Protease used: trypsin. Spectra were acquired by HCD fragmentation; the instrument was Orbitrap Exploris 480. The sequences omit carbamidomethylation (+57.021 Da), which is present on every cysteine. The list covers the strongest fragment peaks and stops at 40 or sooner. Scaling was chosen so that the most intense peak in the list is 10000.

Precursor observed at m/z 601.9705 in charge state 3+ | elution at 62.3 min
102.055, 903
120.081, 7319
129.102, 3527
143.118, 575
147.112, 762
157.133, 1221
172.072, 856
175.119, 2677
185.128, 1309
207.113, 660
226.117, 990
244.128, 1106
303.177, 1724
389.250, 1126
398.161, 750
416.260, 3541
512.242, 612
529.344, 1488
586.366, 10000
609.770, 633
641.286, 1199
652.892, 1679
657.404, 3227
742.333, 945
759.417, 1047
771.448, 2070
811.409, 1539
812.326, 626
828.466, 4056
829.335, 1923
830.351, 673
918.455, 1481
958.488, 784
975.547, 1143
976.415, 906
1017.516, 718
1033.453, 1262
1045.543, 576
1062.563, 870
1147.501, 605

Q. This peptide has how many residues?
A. 17 residues.

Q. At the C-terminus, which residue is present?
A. It is arginine (R).

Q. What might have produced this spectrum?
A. KDPGNETSFGNAGLIQR, very high, 99%

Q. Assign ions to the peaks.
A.
175.119: y1
303.177: y2
416.260: y3
529.344: y4
586.366: y5
657.404: y6
771.448: y7
828.466: y8
975.547: y9
1062.563: y10
244.128: b2
512.242: b5
641.286: b6
742.333: b7
1033.453: b10
1147.501: b11
609.770: b12^2+
1045.543: y10-NH3
226.117: b2-H2O
172.072: int GN
102.055: immonium E
120.081: immonium F

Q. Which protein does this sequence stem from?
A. D-amino acid dehydrogenase small subunit (RL0784, Q1ML75, Rhizobium johnstonii), residues 34 to 50 (other genes whose proteins hold it: 17).